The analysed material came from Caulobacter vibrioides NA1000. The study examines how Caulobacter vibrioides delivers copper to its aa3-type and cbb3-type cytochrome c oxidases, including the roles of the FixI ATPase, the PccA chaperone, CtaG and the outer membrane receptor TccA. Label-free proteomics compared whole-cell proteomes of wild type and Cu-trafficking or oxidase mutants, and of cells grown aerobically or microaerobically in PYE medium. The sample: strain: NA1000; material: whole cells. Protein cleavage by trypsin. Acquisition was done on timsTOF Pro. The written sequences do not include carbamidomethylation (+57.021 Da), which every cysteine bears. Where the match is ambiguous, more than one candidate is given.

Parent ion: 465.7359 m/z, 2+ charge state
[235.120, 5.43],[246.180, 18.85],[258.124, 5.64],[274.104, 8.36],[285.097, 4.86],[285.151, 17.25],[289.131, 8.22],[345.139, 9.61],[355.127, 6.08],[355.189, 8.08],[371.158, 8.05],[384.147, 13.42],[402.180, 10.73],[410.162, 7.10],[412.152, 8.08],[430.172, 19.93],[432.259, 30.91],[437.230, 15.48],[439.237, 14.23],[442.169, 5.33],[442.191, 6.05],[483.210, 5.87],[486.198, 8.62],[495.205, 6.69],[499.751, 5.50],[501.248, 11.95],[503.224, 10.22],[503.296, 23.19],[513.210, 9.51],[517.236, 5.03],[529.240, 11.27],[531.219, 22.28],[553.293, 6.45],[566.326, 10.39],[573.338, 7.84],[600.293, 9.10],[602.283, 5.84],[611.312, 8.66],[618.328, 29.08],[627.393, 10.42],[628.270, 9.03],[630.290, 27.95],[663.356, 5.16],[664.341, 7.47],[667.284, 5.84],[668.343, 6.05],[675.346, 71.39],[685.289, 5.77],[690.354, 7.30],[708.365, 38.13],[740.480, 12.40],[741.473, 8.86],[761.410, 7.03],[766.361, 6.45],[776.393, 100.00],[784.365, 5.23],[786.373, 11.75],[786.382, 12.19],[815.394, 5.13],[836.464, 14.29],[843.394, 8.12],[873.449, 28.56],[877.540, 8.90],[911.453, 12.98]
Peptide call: GPTGDAWVK (near certain)
Elemental formula: C42H63N11O13
Calculated mass: 929.4607 Da
Precursor mass error: -3.7 ppm
Intensity explained: 48%
Bonds covered: 8 of 8
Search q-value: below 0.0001
Peak assignments: 246.180 y2; 258.124 int. AW; 274.104 int. TGD; 345.139 int. TGDA; 371.158 int. PTGD; 410.162 b5-H2O; 430.172 int. GDAW; 432.259 y3; 437.230 y8^2+; 442.191 int. PTGDA; 503.296 y4; 618.328 y5; 628.270 int. PTGDAW; 667.284 b7-H2O; 675.346 y6; 685.289 b7; 766.361 b8-H2O; 776.393 y7; 784.365 b8; 873.449 y8